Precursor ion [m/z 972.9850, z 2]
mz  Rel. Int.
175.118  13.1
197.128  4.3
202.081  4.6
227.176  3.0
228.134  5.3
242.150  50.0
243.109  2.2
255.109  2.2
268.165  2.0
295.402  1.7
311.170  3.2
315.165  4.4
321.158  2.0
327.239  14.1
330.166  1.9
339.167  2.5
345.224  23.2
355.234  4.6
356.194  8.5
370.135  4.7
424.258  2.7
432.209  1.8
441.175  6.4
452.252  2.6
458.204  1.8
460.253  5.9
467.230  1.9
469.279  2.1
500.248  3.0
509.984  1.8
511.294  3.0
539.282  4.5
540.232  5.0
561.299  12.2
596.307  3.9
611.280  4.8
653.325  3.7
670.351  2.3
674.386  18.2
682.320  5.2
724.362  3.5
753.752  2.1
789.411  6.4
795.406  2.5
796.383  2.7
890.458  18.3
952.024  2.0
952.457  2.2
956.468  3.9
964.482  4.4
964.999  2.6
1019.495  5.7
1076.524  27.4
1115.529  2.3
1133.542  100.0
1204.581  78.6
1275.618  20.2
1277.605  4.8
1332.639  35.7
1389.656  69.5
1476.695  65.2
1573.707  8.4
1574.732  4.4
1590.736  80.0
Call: AGLINSGGAAGGETDLTDAVR, probability 99%
Modifications: none | Chemical formula: C79H133N25O32 | Mass error: +0.3 ppm | Protein match: Fructose-bisphosphate aldolase class 1 (fbaB, A0A7H8UF59) | Residues: 284-304 | Protein's organism: Enterobacter cloacae | Measured neutral mass: 1943.955 Da
Fragment annotation: 175.118 [y1] | 202.081 [int. NS] | 227.176 [int. LI] | 228.134 [int. IN] | 242.150 [b3] | 315.165 [int. INS] | 327.239 [a4] | 330.166 [int. TDL] | 345.224 [y3] | 355.234 [b4] | 452.252 [b5-NH3] | 460.253 [y4] | 469.279 [b5] | 539.282 [b6-NH3] | 561.299 [y5] | 596.307 [b7-NH3] | 653.325 [b8-NH3] | 670.351 [b8] | 674.386 [y6] | 724.362 [b9-NH3] | 789.411 [y7] | 795.406 [b10-NH3] | 890.458 [y8] | 1019.495 [y9] | 1076.524 [y10] | 1115.529 [y11-H2O] | 1133.542 [y11] | 1204.581 [y12] | 1275.618 [y13] | 1332.639 [y14] | 1389.656 [y15] | 1476.695 [y16] | 1573.707 [y17-NH3] | 1590.736 [y17]

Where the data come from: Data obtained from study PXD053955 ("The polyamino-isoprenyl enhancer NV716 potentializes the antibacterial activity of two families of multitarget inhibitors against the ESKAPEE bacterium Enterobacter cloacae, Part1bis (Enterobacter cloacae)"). The sample was prepared from Enterobacter cloacae. The study tests whether the membrane-permeabilizing enhancer NV716 lets oxadiazolone (OX) and cyclipostin/cyclophostin (CyC) inhibitors act on Enterobacter cloacae. It identifies their protein targets by click-chemistry activity-based protein profiling. Cultures were treated with alkyne probes iBPyneOX or CyC32yne plus NV716, or DMSO plus NV716 as the control. Biotin-clicked proteins were enriched on streptavidin and compared by label-free quantification. Sample conditions: strain: ATCC 23355; material: cell lysate; extract: streptavidin enrichment of click-labelled proteins. Protease used: trypsin. MS used: Q Exactive Plus. Where isotope peaks gave a fragment's charge, it was converted to its singly charged m/z.